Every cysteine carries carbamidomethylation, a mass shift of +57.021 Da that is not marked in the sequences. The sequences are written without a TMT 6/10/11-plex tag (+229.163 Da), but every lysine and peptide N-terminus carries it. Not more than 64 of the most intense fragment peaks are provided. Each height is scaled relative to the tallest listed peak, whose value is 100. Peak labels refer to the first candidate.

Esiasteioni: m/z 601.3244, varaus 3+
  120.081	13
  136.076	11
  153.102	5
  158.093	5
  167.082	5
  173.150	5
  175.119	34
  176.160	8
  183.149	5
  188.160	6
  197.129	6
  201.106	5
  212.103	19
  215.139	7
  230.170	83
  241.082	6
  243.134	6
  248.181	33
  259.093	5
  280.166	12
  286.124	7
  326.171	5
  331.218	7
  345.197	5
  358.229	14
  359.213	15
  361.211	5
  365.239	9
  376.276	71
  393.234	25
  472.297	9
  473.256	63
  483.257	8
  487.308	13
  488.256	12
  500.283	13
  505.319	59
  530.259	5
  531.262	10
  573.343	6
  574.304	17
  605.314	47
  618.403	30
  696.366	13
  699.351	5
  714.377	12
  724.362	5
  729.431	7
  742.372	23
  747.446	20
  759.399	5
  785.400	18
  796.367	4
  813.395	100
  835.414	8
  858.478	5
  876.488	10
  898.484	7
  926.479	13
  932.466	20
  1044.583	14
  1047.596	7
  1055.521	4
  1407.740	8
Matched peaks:
ion	m/z
y1	376.276
y2	505.319
y3	618.403
y4	747.446
y5	876.488
b1	358.229
b2	473.256
b4	699.351
b5	813.395
b6	926.479
b7	1055.521
y2-H2O	487.308
y4-H2O	729.431
y5-H2O	858.478
b5-NH3	796.367
a3	574.304
a5	785.400
a6	898.484
PN internal	212.103
IE-CO internal	215.139
EE-H2O internal	241.082
IE internal	243.134
EE internal	259.093
intact tag	230.170
Sequence: QDEPNIEELEK
Reliability: 0.99
PTMs: only the fixed ones
Chemical formula: C72[13C]8H130N16[15N]2O28
Error: +0.1 ppm
Intensity explained: 56%
Neutral mass: 1800.951 Da
Stretches of unproven order: E3-P4

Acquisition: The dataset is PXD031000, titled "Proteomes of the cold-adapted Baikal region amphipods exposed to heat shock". Sample conditions: organism: Eulimnogammarus cyaneus; material: whole body; mixed conditions: heat shock (24.6 °C, 24 h), control 6 °C before and after exposition, pooled reference. Peptides were generated by digestion with trypsin. Analysis was carried out on Q Exactive. Fragments with a clear isotope pattern were recalculated as singly charged ions.